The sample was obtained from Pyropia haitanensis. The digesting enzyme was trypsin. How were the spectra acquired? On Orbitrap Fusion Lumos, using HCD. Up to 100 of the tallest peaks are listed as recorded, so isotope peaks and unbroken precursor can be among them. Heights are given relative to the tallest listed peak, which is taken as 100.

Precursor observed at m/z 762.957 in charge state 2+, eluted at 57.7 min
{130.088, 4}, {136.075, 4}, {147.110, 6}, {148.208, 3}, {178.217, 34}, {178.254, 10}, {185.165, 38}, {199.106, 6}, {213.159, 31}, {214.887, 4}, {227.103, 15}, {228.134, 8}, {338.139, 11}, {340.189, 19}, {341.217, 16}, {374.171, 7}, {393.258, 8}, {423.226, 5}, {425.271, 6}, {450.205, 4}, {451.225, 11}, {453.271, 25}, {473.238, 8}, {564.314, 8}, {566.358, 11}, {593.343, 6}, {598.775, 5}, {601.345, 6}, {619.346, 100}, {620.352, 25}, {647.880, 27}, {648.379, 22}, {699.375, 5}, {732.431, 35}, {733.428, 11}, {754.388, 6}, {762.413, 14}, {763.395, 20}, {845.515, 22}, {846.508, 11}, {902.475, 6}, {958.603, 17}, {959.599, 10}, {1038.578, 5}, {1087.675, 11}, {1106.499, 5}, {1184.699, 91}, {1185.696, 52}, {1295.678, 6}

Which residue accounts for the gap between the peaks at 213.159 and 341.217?
The spacing of 128.058 matches glutamine (Q), whose residue mass is 128.059.

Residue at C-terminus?
Lysine (K).

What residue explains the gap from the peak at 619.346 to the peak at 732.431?
Gap 113.085: leucine or isoleucine (L/I), residue mass 113.084.

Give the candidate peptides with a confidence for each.
1. IVQPELLIPDFIK (high)

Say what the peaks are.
[(619.35, "y5"), (1184.70, "y10"), (1185.70, "y10 M+1"), (185.17, "a2"), (732.43, "y6"), (213.16, "b2"), (647.88, "y11-H2O^2"), (620.35, "y5 M+1"), (453.27, "int. PELL"), (845.52, "y7"), (648.38, "y11-H2O^2 M+1"), (340.19, "int. PEL"), (958.60, "y8"), (341.22, "b3"), (227.10, "int. PE"), (733.43, "y6 M+1"), (566.36, "int. PELLI"), (959.60, "y8 M+1"), (228.13, "int. VQ"), (473.24, "int. IPDF"), (199.11, "int. PE-CO"), (147.11, "y1"), (601.35, "y5-H2O"), (130.09, "y1-NH3")]

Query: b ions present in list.
b2 and b3.

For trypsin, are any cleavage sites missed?
None present.

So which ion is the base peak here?
Ion: y5. m/z: 619.346. Corresponds to the last 5 residues (PDFIK), charge 1+.

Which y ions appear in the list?
y1, y5, y6, y7, y8 and y10.